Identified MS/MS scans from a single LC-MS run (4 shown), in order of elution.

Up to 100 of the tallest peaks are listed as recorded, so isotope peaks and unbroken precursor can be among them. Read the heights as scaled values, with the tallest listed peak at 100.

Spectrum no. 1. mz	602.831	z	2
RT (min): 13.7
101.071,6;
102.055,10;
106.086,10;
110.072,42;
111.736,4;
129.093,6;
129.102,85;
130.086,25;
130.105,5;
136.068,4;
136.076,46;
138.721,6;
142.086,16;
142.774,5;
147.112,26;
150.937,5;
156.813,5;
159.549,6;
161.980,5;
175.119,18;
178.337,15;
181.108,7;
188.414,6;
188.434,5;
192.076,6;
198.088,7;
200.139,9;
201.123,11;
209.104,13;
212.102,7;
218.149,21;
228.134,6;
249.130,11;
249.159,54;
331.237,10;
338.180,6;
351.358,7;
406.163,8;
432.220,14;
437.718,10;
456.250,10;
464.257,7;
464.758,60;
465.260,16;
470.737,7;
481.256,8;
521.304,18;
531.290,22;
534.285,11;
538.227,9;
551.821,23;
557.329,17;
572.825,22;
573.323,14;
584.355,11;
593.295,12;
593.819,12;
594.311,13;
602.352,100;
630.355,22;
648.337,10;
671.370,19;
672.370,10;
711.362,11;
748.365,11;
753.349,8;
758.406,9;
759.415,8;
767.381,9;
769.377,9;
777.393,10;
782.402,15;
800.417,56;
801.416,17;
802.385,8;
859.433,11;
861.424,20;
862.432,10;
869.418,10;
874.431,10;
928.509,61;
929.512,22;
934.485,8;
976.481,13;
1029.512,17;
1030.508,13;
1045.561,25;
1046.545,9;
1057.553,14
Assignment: YLKENPEIAK (99%)
Intensity explained: 48%; Cleavages seen: 8 of 9; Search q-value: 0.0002
Peak annotations: y1 = 147.112, y2 = 218.149, y3 = 331.237, y5 = 557.329, y6 = 671.370, y7 = 800.417, y8 = 928.509, y8^2 = 464.758, y9^2 = 521.304, b4 = 534.285, b5 = 648.337, b7 = 874.431, b7^2 = 437.718, y1-H2O = 129.102, y1-NH3 = 130.086, y2-H2O = 200.139, y2-NH3 = 201.123, y7-H2O = 782.402, y8-NH3^2 = 456.250, a2 = 249.159, p-H2O^2 = 593.819, p-NH3^2 = 594.311, int(NP) = 212.102, Imm-E = 102.055, Imm-Y = 136.076, y1-H2O 13C = 130.105, y8^2 13C = 465.260, y6 13C = 672.370, y7 13C = 801.416, y8 13C = 929.512

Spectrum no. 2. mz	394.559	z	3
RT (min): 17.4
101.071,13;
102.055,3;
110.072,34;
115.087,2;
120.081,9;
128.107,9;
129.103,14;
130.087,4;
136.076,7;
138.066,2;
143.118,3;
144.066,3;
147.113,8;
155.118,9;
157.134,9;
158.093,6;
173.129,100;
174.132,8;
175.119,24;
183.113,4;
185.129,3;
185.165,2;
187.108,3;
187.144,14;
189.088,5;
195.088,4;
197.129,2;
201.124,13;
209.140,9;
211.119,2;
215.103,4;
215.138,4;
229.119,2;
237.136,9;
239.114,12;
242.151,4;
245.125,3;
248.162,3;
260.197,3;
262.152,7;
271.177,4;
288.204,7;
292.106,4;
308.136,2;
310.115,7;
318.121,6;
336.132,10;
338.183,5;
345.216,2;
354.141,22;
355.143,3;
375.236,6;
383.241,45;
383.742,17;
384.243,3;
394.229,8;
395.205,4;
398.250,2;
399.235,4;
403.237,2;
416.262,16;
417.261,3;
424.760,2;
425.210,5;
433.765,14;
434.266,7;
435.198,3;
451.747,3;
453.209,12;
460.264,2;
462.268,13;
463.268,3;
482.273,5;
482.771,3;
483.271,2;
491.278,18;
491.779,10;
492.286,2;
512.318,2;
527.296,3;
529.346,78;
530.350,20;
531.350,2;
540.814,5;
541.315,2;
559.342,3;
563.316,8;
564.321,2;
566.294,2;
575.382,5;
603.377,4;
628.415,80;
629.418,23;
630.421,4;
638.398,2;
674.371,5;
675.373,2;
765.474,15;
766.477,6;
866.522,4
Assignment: TVDTHVLQLR (99%)
Intensity explained: 74%; Cleavages seen: 9 of 9; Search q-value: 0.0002
Peak annotations: y1 = 175.119, y2 = 288.204, y3 = 416.262, y4 = 529.346, y5 = 628.415, y6 = 765.474, y6^2 = 383.241, y7 = 866.522, y7^2 = 433.765, y8^2 = 491.278, y9^2 = 540.814, b2 = 201.124, y1-NH3 = 158.093, y2-NH3 = 271.177, y3-H2O = 398.250, y3-NH3 = 399.235, y4-NH3 = 512.318, y7-H2O^2 = 424.760, y8-H2O^2 = 482.273, b2-H2O = 183.113, a2 = 173.129, int(VD-CO) = 187.108, int(HV-CO) = 209.140, int(TH-CO) = 211.119, int(VD) = 215.103, int(HV) = 237.136, int(TH) = 239.114, int(LQ) = 242.151, int(DTH-H2O) = 336.132, int(THV) = 338.183, int(DTH) = 354.141, int(VDTH) = 453.209, Imm-Q = 101.071, Imm-H = 110.072, a2 13C = 174.132, int(DTH) 13C = 355.143, y6^2 13C = 383.742, y6^2 13C2 = 384.243, y3 13C = 417.261, y7^2 13C = 434.266, y8-H2O^2 13C = 482.771, y8-H2O^2 13C2 = 483.271, y8^2 13C = 491.779, y4 13C = 530.350, y4 13C2 = 531.350, y9^2 13C = 541.315, y5 13C = 629.418, y5 13C2 = 630.421, y6 13C = 766.477

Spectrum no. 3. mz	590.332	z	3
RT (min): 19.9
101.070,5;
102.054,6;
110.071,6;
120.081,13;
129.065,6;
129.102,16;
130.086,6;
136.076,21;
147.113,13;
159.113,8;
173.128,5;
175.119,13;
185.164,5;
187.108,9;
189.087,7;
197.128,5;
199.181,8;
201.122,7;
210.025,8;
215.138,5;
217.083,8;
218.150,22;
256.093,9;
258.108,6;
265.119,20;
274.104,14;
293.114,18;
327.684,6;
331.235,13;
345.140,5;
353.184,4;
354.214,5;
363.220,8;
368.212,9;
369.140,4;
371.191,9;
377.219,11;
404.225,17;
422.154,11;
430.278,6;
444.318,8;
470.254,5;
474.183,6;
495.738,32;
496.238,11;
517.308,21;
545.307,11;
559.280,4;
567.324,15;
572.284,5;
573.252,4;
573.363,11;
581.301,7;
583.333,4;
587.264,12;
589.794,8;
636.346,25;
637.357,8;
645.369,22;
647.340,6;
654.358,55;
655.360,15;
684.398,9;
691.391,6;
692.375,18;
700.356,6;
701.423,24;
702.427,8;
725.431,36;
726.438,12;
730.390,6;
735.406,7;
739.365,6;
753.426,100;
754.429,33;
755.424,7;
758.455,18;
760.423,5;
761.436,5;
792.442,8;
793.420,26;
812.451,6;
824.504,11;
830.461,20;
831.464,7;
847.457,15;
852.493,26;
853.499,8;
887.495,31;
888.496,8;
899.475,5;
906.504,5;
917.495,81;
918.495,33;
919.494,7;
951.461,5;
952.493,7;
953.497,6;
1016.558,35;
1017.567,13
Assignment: LRAPESVVSEQELIAK (99%)
Intensity explained: 58%; Cleavages seen: 11 of 15; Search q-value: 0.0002
Peak annotations: y1 = 147.113, y2 = 218.150, y3 = 331.235, y4 = 444.318, y5 = 573.363, y6 = 701.423, y7 = 830.461, y8 = 917.495, y9 = 1016.558, b5 = 567.324, b6 = 654.358, b6^2 = 327.684, b7 = 753.426, b7^2 = 377.219, b8 = 852.493, y1-H2O = 129.102, y1-NH3 = 130.086, y2-NH3 = 201.122, y6-NH3 = 684.398, y7-H2O = 812.451, y8-H2O = 899.475, b6-H2O = 636.346, b7-H2O^2 = 368.212, a7 = 725.431, a8 = 824.504, int(SV-CO) = 159.113, int(SV) = 187.108, int(ES-CO) = 189.087, int(ES) = 217.083, int(EQ) = 258.108, int(SEQ) = 345.140, int(QEL-H2O) = 353.184, int(QEL) = 371.191, int(SEQE) = 474.183, Imm-Q = 101.070, Imm-E = 102.054, b6 13C = 655.360, y6 13C = 702.427, a7 13C = 726.438, b7 13C = 754.429, y7 13C = 831.464, b8 13C = 853.499, y8 13C = 918.495, y8 13C2 = 919.494, y9 13C = 1017.567
Probably mixed in: YEELQITAGR/2 at m/z 590.30, with y1 = 175.119, b2 = 293.114, y4 = 404.225, b3 = 422.154, y5 = 517.308, y6 = 645.369, y7 = 758.455, y8 = 887.495

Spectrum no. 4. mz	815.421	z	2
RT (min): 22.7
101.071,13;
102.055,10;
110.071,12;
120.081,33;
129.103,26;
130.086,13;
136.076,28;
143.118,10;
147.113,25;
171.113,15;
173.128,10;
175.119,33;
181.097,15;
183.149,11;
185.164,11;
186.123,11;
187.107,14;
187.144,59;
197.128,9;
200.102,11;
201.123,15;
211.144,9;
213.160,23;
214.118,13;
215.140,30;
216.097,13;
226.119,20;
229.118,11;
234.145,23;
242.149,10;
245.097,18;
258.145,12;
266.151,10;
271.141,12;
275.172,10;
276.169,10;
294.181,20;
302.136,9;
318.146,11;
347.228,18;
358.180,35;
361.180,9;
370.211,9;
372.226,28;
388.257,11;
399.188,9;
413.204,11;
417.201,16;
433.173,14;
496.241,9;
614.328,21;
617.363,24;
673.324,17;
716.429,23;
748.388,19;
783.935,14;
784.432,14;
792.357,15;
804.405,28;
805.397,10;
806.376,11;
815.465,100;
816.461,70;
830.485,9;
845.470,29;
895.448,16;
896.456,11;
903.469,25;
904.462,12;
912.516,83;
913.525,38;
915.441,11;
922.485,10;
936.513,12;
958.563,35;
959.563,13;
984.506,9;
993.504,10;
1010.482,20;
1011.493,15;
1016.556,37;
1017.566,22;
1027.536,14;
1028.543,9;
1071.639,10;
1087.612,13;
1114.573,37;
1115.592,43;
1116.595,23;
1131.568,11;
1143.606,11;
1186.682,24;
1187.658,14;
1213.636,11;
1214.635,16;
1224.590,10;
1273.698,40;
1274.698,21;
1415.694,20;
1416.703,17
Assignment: TLSDVSDPLEIVADR (99%)
Intensity explained: 22%; Cleavages seen: 7 of 14; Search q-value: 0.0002
Peak annotations: y1 = 175.119, y3 = 361.180, y8 = 912.516, y9 = 1027.536, y10 = 1114.573, y11 = 1213.636, y13 = 1415.694, b2 = 215.140, b4 = 417.201, b2-H2O = 197.128, b4-H2O = 399.188, a2 = 187.144, int(SDV) = 302.136, int(SDPL) = 413.204, Imm-E = 102.055, y8 13C = 913.525, y9 13C = 1028.543, y13 13C = 1416.703
Probably mixed in: M[+15.9949]PISDIIEVGNVISK/2 at m/z 815.94, with y1 = 147.113, y2 = 234.145, b2 = 245.097, y3 = 347.228, b3 = 358.180, y6 = 617.363, b6 = 673.324, y7 = 716.429, y8 = 845.470, y9 = 958.563, y10 = 1071.639, y12 = 1273.698

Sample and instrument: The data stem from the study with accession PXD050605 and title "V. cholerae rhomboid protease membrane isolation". Organism: Vibrio cholerae O1 biovar El Tor str. N16961. The sample: strain: N16961; material: membrane fraction; fraction: gel band 10. The digest was prepared with trypsin. The spectra were recorded on Orbitrap Fusion Lumos.